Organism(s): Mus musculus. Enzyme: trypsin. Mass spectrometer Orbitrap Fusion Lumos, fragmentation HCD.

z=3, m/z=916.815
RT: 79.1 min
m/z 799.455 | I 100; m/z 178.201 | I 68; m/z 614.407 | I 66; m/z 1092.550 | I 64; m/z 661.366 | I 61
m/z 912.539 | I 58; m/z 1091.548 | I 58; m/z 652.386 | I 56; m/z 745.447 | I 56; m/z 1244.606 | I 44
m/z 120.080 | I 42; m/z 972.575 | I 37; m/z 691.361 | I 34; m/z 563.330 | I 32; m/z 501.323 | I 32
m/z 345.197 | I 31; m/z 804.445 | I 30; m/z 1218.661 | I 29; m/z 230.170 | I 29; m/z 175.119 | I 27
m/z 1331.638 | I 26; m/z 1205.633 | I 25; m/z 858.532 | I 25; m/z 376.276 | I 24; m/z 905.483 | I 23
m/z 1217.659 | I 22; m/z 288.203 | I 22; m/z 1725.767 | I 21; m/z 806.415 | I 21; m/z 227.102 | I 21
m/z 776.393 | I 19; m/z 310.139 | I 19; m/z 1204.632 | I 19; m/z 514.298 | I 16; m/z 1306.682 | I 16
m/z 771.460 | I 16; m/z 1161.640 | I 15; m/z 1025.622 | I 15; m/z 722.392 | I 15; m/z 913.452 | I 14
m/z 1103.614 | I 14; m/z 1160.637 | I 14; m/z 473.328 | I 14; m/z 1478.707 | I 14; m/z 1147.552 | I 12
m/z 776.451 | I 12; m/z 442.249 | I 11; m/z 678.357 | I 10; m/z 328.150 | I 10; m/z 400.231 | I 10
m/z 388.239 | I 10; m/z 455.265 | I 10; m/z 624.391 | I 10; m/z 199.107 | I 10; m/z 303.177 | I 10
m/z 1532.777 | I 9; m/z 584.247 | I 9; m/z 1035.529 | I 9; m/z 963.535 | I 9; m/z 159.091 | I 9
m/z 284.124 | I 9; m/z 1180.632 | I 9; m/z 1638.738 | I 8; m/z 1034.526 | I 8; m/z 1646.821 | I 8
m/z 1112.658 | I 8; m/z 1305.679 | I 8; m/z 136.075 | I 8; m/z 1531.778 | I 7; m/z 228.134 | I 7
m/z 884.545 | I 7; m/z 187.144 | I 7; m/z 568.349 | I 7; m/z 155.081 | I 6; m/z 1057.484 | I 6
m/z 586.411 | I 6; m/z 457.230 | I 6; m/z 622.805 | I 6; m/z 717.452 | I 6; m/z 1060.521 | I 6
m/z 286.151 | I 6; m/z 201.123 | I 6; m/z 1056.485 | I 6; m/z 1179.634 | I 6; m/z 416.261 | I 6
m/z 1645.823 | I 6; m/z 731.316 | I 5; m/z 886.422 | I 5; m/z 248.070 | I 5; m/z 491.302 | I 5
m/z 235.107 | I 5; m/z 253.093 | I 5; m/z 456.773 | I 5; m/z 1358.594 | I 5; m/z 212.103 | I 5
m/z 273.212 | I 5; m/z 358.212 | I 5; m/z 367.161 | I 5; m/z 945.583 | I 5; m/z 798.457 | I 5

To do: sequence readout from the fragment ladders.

The precursor m/z of 916.815 at charge 3+ translates to a neutral mass of 2747.423 Da.

With water plus a proton (19.018) as the starting point, the y ladder from the C-terminus reads:
y1 175.119: +156.101 = R
y2 303.177: +128.058 = Q
y3 416.261: +113.084 = L/I
y4 563.330: +147.069 = F
y5 678.357: +115.027 = D
y6 806.415: +128.058 = Q
y7 905.483: +99.068 = V
y8 1034.526: +129.043 = E
y9 1091.548: +57.022 = G
y10 1204.632: +113.084 = L/I
y11 1305.679: +101.047 = T
y13 1531.778: +226.099 = a gap consistent with E + P
y? 1645.823: +114.045 = tentatively N, or G + G
Difference between MH+ and the last y ion: 1102.61 = a stretch that the mass alone does not identify

Start at 1.007 (a proton) and follow the b series from the N-terminus:
b2 388.239: +387.232 = a gap consistent with A + S, or G + T, after taking off the terminal +229.16
b3 501.323: +113.084 = L/I
b4 614.407: +113.084 = L/I
b5 745.447: +131.040 = M
b6 858.532: +113.085 = L/I
b7 972.575: +114.043 = N
b8 1103.614: +131.039 = M
b9 1160.637: +57.023 = G
b10 1217.659: +57.022 = G

So far the sequence reads <387.232>LLMLNMGG<226.099>TLGEVQDFLQR, with masses in place of the unread parts. L = Leu or Ile.

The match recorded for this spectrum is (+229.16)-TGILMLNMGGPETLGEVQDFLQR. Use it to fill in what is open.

387.232 = (+229.16)-TG (calculated 387.232)
226.099 = PE (calculated 226.095)
The whole peptide comes to 2747.419 Da, against 2747.423 measured.

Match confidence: 99%
Assignments:
  175.119 y(1)
  303.177 y(2)
  416.261 y(3)
  563.330 y(4)
  678.357 y(5)
  806.415 y(6)
  905.483 y(7)
  1034.526 y(8)
  1091.548 y(9)
  1204.632 y(10)
  1305.679 y(11)
  1531.778 y(13)
  1645.823 y(15)
  388.239 b(2)
  501.323 b(3)
  614.407 b(4)
  745.447 b(5)
  858.532 b(6)
  972.575 b(7)
  1103.614 b(8)
  1160.637 b(9)
  1217.659 b(10)
  286.151 y(2)-NH3
  473.328 a(3)
  586.411 a(4)
  717.452 a(5)
  212.103 internal-GGP
  284.124 internal-GPE
  310.139 internal-PET-H2O
  328.150 internal-PET
  120.080 imm(F)
  230.170 tag ion
  1035.529 y(8) iso1
  1092.550 y(9) iso1
  1161.640 b(9) iso1
  1205.633 y(10) iso1
  1218.661 b(10) iso1
  1532.777 y(13) iso1
  1646.821 y(15) iso1